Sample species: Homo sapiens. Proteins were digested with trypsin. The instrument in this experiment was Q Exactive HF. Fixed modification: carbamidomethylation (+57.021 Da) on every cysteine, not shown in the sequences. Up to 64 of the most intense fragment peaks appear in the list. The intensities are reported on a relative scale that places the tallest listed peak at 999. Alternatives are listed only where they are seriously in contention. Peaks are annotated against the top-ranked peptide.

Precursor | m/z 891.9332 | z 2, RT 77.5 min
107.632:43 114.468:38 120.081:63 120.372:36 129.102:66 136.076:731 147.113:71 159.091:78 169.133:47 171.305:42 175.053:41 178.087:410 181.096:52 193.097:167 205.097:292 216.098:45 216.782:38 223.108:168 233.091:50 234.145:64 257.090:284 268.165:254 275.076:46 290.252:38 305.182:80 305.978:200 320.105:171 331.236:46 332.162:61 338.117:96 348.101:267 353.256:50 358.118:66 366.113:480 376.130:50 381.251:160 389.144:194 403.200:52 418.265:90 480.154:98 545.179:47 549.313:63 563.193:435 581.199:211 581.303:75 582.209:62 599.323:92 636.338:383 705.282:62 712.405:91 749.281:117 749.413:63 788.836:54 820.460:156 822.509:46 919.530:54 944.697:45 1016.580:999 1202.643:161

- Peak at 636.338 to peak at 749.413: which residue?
  Difference 113.075, in line with leucine or isoleucine (L/I) (residue mass 113.084).

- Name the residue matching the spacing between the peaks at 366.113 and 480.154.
  The observed gap, 114.041, agrees with the residue mass of asparagine (N), 114.043.

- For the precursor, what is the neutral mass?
  Take the m/z, subtract 1.00728, multiply what remains by 2, and you get 1781.852 Da.

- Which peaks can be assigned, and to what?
  147.113 y1, 234.145 y2, 305.182 y3, 418.265 y4, 549.313 y5, 636.338 y6, 749.413 y7, 820.460 y8, 919.530 y9, 1016.580 y10, 1202.643 y11, 366.113 b2, 480.154 b3, 581.199 b4, 129.102 y1-H2O, 348.101 b2-H2O, 563.193 b4-H2O, 749.281 b5-H2O, 178.087 a1, 338.117 a2, 216.098 internal-NT, 268.165 internal-PVA, 332.162 internal-ISM, 358.118 internal-CNT-H2O, 376.130 internal-CNT, 381.251 internal-PVAI, 403.200 internal-AISM, 599.323 internal-PVAISM, 136.076 imm Y, 159.091 imm W

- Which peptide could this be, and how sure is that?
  {"(ac)-YCNTWPVAISMLASK": "90%"}

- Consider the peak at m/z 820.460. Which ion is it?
  m/z 820.460 represents y8, namely the last 8 residues (AISMLASK), charge 1+.

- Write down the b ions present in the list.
  b2, b3 and b4.